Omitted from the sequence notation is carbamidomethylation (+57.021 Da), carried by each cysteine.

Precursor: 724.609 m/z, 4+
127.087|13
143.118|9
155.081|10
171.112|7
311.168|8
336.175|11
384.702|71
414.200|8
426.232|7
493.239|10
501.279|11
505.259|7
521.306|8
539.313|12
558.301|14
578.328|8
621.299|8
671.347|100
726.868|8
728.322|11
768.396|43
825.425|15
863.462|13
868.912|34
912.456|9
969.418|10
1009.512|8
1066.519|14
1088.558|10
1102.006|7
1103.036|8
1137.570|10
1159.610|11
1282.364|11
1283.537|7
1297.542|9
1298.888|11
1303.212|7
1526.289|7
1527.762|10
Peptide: GLTGPIGPP[Oxidation]GPAGAP[Oxidation]GDKGEAGPSGPP[Oxidation]GPTGAR [moderate, 70%]
What each peak is:
internal GP-CO: 127.087
a2: 143.118
internal GP: 155.081
b2: 171.112
b4-H2O: 311.168
y7 2+: 336.175
y8 2+: 384.702
internal P[Oxidation]GDK: 414.200
b5: 426.232
internal PP[Oxidation]GPAG: 493.239
y5: 501.279
y11 2+: 505.259
b6-H2O: 521.306
b6: 539.313
y6: 558.301
b7-H2O: 578.328
y7: 671.347
y8: 768.396
y9: 825.425
b10: 863.462
y19 2+: 868.912
y10: 912.456
y11: 1009.512
y12: 1066.519
b13: 1088.558
y25 2+: 1102.006
y13: 1137.570
b14: 1159.610

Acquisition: Proteolytic enzyme: trypsin. Analysis was carried out on LTQ Orbitrap Velos.